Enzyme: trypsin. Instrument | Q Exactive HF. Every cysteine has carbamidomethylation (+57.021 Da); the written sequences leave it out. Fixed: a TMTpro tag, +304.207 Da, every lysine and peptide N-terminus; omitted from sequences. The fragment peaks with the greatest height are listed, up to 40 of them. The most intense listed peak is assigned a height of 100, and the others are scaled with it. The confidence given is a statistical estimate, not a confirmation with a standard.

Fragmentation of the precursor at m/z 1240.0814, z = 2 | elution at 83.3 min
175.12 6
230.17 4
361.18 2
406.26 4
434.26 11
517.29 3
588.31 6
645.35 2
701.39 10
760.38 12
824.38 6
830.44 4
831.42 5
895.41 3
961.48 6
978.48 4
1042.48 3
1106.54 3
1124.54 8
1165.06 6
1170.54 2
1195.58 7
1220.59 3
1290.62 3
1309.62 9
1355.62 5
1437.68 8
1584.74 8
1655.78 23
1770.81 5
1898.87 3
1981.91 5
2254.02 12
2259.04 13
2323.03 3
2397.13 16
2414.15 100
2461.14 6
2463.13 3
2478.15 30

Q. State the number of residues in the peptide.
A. 19 residues in total.

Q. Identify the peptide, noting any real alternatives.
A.
1) EM(ox)QDAFQNAYMELGGLGER (confidence 99%)

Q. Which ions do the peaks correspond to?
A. y15 at 1655.78, b4-CH4SO at 760.38, b1 at 434.26, y7 at 701.39, y12 at 1309.62, y14 at 1584.74, y13 at 1437.68, y10 at 1124.54, y11 at 1195.58, y9 at 961.48, b4 at 824.38, y6 at 588.31, y1 at 175.12, y18-CH4SO at 1981.91, b5-CH4SO at 831.42, y16 at 1770.81, b9 at 1355.62, a1 at 406.26, b6-CH4SO at 978.48, y8 at 830.44, b8-CH4SO at 1220.59, b5 at 895.41, b7-CH4SO at 1106.54, b6 at 1042.48, y17 at 1898.87, b2-CH4SO at 517.29, b3-CH4SO at 645.35, b7 at 1170.54, y3 at 361.18

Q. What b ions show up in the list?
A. b1, b4, b5, b6, b7 and b9.

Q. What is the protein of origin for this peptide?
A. Sodium/potassium-transporting ATPase subunit alpha-2 (Atp1a2, P06686), residues 530 to 548.